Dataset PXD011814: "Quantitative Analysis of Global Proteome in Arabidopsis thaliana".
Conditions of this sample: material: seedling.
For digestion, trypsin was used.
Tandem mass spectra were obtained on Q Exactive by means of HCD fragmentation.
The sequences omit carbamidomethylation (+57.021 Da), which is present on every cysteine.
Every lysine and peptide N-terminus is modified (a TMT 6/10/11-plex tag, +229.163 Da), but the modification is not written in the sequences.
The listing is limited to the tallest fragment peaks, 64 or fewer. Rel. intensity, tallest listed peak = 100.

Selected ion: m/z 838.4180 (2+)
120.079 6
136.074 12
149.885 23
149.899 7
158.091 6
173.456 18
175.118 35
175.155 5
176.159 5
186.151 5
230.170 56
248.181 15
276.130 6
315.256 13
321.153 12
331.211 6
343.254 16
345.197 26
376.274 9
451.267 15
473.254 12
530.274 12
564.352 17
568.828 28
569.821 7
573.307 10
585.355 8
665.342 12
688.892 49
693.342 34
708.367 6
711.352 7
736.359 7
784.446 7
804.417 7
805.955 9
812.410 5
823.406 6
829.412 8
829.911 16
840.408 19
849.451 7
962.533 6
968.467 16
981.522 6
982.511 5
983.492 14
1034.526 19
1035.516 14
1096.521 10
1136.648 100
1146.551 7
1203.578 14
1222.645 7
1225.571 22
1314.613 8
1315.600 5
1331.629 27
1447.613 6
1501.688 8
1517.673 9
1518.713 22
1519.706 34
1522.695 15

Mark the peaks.
imm. F: 120.08
imm. Y: 136.07
y1-NH3: 158.09
y1: 175.12
intact tag: 230.17
y2-NH3: 321.15
b1: 345.20
y3: 451.27
b2: 473.25
b3: 530.27
a4: 665.34
b4: 693.34
y5: 708.37
a5: 812.41
parent-H2O++: 829.41
parent-NH3++: 829.91
b5: 840.41
b6: 968.47
y7: 983.49
b7: 1096.52
y8: 1146.55
y9: 1203.58
b8: 1225.57
y10-NH3: 1314.61
y10: 1331.63
b10: 1501.69

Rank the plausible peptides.
DQGYFQQEIYR, 99%

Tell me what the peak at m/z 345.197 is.
m/z 345.197 = b1; the first residue (D), charge 1+.

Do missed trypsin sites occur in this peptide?
There are none.

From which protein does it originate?
Photosystem II CP47 reaction center protein (psbB, P56777), residues 276 to 286.

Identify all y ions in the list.
y1, y3, y5, y7, y8, y9 and y10.